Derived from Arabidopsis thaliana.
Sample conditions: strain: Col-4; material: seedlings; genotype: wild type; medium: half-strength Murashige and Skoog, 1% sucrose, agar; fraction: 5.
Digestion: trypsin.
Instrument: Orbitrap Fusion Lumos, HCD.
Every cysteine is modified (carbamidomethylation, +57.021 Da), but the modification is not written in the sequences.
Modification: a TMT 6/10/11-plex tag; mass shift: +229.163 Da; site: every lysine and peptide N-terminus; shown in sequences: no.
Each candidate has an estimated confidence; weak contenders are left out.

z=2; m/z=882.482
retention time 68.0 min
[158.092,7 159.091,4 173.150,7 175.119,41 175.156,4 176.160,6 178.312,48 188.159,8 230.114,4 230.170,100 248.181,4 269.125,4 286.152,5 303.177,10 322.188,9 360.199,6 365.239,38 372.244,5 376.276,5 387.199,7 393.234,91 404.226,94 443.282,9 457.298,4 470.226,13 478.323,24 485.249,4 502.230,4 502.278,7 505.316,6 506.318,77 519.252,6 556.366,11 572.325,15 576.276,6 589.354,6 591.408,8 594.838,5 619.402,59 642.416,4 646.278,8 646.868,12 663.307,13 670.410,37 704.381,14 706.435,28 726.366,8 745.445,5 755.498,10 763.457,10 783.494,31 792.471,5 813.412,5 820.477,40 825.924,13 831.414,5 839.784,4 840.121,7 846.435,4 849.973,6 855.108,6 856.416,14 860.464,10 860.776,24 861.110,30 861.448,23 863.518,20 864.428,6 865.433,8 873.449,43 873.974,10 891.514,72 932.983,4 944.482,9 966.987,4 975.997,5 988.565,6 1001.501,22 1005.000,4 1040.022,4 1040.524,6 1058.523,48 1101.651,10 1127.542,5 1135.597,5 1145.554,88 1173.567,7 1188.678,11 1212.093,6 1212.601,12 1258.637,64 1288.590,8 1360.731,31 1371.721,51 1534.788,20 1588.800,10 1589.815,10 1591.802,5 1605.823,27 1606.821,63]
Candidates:
1) YLLSGGAPLSGDTQR - near certain
Modifications: only the fixed ones | Chemical formula: C74[13C]4H127N20[15N]O25 | Explained intensity: 65% | Cleavages seen: 14 of 14 | Measured neutral mass: 1762.949 Da | Order taken from the database: none
Fragment assignments:
230.170,cleaved tag
404.226,y3
393.234,b1
1145.554,y12
506.318,b2
891.514,b7
1258.637,y13
619.402,b3
1371.721,y14
1058.523,y11
873.449,y8
175.119,y1
820.477,b6
365.239,a1
1360.731,b12
706.435,b4
478.323,a2
1001.501,y10
863.518,a7
856.416,y8-NH3
663.307,y6
470.226,int(PLSGD)
1188.678,b10
1101.651,b9
873.974,prec-NH3(2+)
303.177,y2
763.457,b5
944.482,y9
591.408,a3
646.278,y6-NH3
387.199,y3-NH3
158.092,y1-NH3
988.565,b8
576.276,y5
519.252,y4
1127.542,y12-H2O
286.152,y2-NH3
745.445,b5-H2O
502.230,y4-NH3
230.114,int(TQ)